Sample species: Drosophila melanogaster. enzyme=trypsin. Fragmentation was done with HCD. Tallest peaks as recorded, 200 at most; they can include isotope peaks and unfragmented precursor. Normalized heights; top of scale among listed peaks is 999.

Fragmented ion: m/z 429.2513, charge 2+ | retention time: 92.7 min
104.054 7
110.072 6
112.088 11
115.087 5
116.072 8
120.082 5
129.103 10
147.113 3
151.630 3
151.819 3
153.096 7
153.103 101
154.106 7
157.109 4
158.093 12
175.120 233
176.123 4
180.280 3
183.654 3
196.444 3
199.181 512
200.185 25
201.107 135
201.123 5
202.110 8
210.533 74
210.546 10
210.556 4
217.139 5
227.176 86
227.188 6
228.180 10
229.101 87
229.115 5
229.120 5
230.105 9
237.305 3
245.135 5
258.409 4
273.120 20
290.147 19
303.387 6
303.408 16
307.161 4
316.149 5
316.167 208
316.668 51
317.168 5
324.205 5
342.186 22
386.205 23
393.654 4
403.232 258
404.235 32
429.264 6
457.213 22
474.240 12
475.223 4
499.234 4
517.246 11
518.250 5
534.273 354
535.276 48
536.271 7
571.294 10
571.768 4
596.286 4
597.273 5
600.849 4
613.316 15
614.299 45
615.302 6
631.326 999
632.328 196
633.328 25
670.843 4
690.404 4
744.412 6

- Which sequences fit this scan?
  * IIPMLDR - 0.99

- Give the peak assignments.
  y5 631.326
a2 199.181
y4 534.273
y3 403.232
y1 175.120
y5(2+) 316.167
y5+i 632.328
int PM-CO 201.107
int PM 229.101
b2 227.176
y5(2+)+i 316.668
y4+i 535.276
y5-NH3 614.299
y3+i 404.235
y5+2i 633.328
a2+i 200.185
y3-NH3 386.205
int IPM 342.186
int PMLD 457.213
y2-NH3 273.120
y2 290.147
y5-H2O 613.316
y1-NH3 158.093
immonium R-NH3 112.088
y4-NH3 517.246
b2+i 228.180
int PM+i 230.105
int PM-CO+i 202.110
immonium M 104.054
y6 744.412
y5-NH3+i 615.302
int ML 245.135
int LD-CO 201.123
y4-NH3+i 518.250
y5(2+)+2i 317.168
int ML-CO 217.139
int LD 229.120
y1-H2O 157.109
y1+i 176.123
y5-H2O(2+) 307.161

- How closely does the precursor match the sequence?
  Calculated m/z 429.2493 implies an error of +4.6 ppm.